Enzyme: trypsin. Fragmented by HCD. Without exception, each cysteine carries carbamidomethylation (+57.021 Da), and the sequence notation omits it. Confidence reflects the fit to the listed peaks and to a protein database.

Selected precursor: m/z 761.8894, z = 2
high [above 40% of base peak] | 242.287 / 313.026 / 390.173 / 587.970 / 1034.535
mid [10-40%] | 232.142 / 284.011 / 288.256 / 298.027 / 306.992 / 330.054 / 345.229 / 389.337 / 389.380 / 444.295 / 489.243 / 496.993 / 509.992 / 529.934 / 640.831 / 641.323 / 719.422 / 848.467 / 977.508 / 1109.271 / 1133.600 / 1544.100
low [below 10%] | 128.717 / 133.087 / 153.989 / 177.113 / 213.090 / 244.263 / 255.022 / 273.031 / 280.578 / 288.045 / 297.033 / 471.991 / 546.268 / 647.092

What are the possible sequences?
LEM[+15.9949]VGEEGAFVIGR, probability 99%

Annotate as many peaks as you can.
m/z 232.142: y2 +GR
m/z 345.229: y3 +I
m/z 444.295: y4 +V
m/z 719.422: y7 +GAF
m/z 848.467: y8 +E
m/z 977.508: y9 +E
m/z 1034.535: y10 +G
m/z 1133.600: y11 +V
m/z 640.831: y12^2+ +M[+15.9949]
m/z 390.173: b3 +LEM[+15.9949]
m/z 489.243: b4 +V
m/z 546.268: b5 +G

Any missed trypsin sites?
There are none.